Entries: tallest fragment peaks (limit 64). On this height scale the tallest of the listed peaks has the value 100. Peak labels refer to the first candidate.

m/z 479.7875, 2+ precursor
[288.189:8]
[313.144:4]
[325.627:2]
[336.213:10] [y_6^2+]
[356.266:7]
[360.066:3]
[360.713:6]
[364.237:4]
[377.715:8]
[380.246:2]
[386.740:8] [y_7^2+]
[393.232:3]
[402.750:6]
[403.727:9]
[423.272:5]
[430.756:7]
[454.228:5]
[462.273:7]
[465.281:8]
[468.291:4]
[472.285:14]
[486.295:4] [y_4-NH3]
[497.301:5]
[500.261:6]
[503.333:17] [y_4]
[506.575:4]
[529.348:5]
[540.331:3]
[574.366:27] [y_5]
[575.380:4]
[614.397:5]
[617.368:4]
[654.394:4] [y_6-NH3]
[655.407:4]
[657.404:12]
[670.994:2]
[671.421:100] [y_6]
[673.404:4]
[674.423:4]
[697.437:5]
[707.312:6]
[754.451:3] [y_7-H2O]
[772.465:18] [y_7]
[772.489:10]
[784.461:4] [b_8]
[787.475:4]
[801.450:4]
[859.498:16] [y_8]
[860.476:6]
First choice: VSTPASKLR
Assignment confidence: 99%
Mods: none
Precursor error: -0.3 ppm
Share of listed intensity explained: 50%
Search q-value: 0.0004
From protein: Small ribosomal subunit protein uS8 (rpsH, B8H4E8)
Residues: 25-33
Species: Caulobacter vibrioides
Measured neutral mass: 957.560 Da

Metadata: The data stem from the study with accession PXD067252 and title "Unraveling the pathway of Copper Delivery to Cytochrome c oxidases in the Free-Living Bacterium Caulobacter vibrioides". Organism: Caulobacter vibrioides NA1000. Sample details: strain: NA1000; material: whole cells. Protein digestion was performed with trypsin. MS/MS acquired on timsTOF Pro.